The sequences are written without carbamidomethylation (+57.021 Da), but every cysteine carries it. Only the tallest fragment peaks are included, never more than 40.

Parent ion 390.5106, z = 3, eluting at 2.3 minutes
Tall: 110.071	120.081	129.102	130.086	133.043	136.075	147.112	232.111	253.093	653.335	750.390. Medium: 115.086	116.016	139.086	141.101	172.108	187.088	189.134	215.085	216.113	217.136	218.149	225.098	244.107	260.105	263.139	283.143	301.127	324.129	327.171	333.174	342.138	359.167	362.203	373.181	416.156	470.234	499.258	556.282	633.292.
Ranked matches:
1. CVCPPGHSGAK: near certain, 99%
Calculated mass: 1168.5117 Da; Bond coverage: 8 of 10; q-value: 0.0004
Peak annotations:
* 110.07 = imm(H)
* 129.10 = y1-H2O
* 130.09 = y1-NH3
* 133.04 = a1
* 147.11 = y1
* 218.15 = y2
* 225.10 = HS internal
* 232.11 = a2
* 260.11 = b2
* 327.17 = y7++
* 362.20 = y4
* 499.26 = y5
* 556.28 = y6
* 653.34 = y7
* 750.39 = y8

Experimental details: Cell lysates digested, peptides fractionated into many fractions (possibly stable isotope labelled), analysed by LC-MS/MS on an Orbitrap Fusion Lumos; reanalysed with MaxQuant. The sample: material: cells. Proteins were proteolysed with trypsin. Acquired on Orbitrap Fusion Lumos.